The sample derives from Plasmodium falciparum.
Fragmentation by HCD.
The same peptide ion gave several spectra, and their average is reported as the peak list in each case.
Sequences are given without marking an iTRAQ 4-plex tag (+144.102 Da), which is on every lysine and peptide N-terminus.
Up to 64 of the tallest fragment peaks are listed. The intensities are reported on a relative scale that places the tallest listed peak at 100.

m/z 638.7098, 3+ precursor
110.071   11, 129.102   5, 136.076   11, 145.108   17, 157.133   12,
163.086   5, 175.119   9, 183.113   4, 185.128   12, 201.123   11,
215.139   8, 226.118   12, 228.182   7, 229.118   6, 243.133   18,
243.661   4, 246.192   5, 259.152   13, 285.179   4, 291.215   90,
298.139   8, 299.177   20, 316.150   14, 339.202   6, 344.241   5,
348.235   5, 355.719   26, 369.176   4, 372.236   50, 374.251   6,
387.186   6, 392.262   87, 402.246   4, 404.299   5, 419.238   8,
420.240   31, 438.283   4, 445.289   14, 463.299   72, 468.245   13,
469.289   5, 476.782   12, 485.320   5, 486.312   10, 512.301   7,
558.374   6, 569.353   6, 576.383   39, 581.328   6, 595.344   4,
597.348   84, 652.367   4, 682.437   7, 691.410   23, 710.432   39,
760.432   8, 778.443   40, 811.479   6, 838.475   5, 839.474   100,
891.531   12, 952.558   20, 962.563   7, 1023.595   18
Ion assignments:
145.108	tag ion
157.133	internal LA-CO
183.113	internal LS-H2O
185.128	internal LA
201.123	internal LS
215.139	internal LE-CO
226.118	internal PQ
229.118	internal DL
243.133	internal LE
259.152	b1
291.215	y1
298.139	internal LSD-H2O
316.150	internal LSD
339.202	internal LPQ
344.241	a2
372.236	b2
374.251	y2-H2O
387.186	internal ALSD
392.262	y2
445.289	y3-H2O
463.299	y3
468.245	internal PQLE
469.289	b3
558.374	y4-H2O
569.353	a4
576.383	y4
581.328	internal PQLEL
597.348	b4
652.367	internal PQLELA
682.437	a5
691.410	y5
710.432	b5
760.432	y6-H2O
778.443	y6
811.479	a6
839.474	b6
891.531	y7
952.558	b7
962.563	y8
1023.595	b8
Possible sequences:
1) NLPQLELALSDLATK (99%)
Formula: C80[13C]6H148N20[15N]2O26
Explained intensity: 81%